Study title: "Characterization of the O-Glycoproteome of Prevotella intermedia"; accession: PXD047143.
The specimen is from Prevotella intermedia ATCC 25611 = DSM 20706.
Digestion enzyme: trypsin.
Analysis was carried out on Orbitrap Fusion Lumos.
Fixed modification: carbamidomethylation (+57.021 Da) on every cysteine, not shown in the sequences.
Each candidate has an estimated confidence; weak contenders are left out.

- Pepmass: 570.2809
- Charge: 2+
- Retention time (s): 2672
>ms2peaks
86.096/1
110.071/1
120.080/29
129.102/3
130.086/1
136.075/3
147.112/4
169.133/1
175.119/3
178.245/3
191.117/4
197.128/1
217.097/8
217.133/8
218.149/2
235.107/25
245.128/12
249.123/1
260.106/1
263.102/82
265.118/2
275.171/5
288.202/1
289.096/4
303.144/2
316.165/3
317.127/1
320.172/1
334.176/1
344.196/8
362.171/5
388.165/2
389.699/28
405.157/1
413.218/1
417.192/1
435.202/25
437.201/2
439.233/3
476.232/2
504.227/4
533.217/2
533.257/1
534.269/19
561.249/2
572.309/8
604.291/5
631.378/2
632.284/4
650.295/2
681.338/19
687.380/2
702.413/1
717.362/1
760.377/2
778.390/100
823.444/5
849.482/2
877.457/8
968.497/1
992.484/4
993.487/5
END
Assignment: FDVPFVCGAK (0.99)
Chemical formula: C53H78N12O14S | Precursor error: -0.8 ppm | Bond coverage: 9 of 9 | Protein: Pyridoxal 5'-phosphate synthase subunit PdxS (pdxS, A0A0S3UJQ7) | Observed mass: 1138.547 Da | Order not fixed by the main ion series: none
Peak identities: 120.080 [F immonium]; 129.102 [y1-H2O]; 130.086 [y1-NH3]; 147.112 [y1]; 169.133 [internal VP-CO]; 197.128 [internal VP]; 217.133 [internal PF-CO]; 218.149 [y2]; 235.107 [a2]; 245.128 [internal PF]; 260.106 [internal VC]; 263.102 [b2]; 275.171 [y3]; 289.096 [internal CGA]; 317.127 [internal VCG]; 334.176 [a3]; 344.196 [internal VPF]; 362.171 [b3]; 388.165 [internal VCGA]; 389.699 [y7^2+]; 417.192 [y4-H2O]; 435.202 [y4]; 439.233 [y8^2+]; 504.227 [internal PFVC]; 534.269 [y5]; 561.249 [internal PFVCG]; 632.284 [internal PFVCGA]; 681.338 [y6]; 778.390 [y7]; 877.457 [y8]; 992.484 [y9]; 993.487 [y9 iso1]